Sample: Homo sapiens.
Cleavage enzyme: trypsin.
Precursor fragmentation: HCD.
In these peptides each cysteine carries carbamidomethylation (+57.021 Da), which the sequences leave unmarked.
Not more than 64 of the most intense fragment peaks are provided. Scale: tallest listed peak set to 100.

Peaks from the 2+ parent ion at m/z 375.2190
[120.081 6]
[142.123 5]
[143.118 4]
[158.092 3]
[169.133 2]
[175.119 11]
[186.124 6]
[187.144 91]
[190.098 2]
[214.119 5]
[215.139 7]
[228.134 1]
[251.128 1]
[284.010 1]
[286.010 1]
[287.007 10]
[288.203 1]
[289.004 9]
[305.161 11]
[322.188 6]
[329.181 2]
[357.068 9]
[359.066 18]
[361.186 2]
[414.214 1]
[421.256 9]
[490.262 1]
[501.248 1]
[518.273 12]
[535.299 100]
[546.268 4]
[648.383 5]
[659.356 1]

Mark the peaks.
  175.12 y1+
  322.19 y2+
  421.26 y3+
  535.30 y4+
  648.38 y5+
  215.14 b2+
  329.18 b3+
  158.09 y1-NH3+
  305.16 y2-NH3+
  518.27 y4-NH3+
  187.14 a2+
  186.12 NV-CO internal
  214.12 NV internal
  228.13 IN internal
  361.19 NVF internal
  120.08 imm F

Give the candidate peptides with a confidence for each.
TINVFR, probability 0.99